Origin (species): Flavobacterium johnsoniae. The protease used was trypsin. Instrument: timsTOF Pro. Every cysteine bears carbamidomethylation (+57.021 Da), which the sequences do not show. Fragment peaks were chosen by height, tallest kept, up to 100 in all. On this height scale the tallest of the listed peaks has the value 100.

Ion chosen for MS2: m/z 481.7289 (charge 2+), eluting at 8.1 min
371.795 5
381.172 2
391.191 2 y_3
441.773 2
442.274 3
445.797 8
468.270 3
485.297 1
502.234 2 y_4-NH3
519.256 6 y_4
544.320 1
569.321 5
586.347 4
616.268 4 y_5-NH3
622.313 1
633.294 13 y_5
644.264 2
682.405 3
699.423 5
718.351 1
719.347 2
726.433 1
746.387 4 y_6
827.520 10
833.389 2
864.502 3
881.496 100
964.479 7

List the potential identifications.
ESINQSER, probability 99%

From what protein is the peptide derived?
Lipoprotein (Fjoh_4478, A5FBE8), residues 29 to 36.